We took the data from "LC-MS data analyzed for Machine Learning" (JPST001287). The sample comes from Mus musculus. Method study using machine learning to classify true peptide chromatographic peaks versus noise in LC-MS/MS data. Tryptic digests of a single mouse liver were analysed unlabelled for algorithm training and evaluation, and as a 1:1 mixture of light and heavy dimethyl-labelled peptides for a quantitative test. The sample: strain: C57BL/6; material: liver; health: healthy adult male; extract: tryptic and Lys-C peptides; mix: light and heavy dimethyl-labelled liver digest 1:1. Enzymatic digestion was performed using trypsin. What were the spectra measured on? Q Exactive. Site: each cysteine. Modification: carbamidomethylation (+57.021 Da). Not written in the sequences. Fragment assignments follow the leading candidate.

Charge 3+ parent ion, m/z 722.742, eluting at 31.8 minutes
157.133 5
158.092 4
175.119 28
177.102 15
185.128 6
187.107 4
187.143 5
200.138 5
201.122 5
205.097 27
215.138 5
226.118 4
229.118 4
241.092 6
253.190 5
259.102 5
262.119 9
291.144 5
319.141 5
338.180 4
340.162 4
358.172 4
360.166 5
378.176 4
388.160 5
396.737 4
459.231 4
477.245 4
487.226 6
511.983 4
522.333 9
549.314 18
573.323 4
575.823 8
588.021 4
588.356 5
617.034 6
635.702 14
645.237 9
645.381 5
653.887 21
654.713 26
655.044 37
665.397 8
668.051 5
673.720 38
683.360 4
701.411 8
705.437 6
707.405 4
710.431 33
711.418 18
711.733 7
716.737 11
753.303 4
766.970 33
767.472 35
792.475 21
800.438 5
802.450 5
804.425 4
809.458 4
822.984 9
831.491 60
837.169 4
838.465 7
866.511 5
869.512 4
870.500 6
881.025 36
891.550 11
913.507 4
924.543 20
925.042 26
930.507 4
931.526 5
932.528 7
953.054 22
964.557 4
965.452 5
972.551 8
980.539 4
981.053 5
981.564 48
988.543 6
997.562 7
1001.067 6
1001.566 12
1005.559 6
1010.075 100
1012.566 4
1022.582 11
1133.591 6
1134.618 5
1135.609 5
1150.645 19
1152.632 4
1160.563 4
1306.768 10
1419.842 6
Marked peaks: [(158.092, "y1-NH3"), (175.119, "y1"), (177.102, "a2"), (187.107, "internal-SV"), (201.122, "internal-VE-CO"), (205.097, "b2"), (229.118, "internal-VE"), (259.102, "internal-GGGS"), (262.119, "b3"), (291.144, "a4"), (319.141, "b4"), (388.160, "b5-H2O"), (396.737, "y7^2"), (487.226, "b6-H2O"), (549.314, "y5"), (575.823, "y10^2"), (635.702, "y17^3"), (645.381, "y11-NH3^2"), (653.887, "y11^2"), (654.713, "y18^3"), (655.044, "y18^3 13C"), (673.720, "y19^3"), (705.437, "y6"), (710.431, "y12^2"), (716.737, "precursor-H2O^3"), (766.970, "y13^2"), (767.472, "y13^2 13C"), (792.475, "y7"), (809.458, "b15^2"), (822.984, "y14-NH3^2"), (831.491, "y14^2"), (881.025, "y15^2"), (891.550, "y8"), (924.543, "y16^2"), (925.042, "y16^2 13C"), (953.054, "y17^2"), (972.551, "y18-H2O^2"), (981.564, "y18^2"), (1001.067, "y19-H2O^2"), (1001.566, "y19-NH3^2"), (1005.559, "y9-NH3"), (1010.075, "y19^2"), (1022.582, "y9"), (1150.645, "y10"), (1306.768, "y11"), (1419.842, "y12")]
Candidates:
  FGGGSVELLK[+28.0313]QMVSK[+28.0313]GFLGR - 90%
Modified residues: dimethylation on K10 and dimethylation on K15; Formula: C99H164N26O26S; Calculated mass: 2165.2031 Da; Intensity explained: 75%; From protein: Trifunctional enzyme subunit alpha, mitochondrial (Hadha, Q8BMS1); Protein's organism: Mus musculus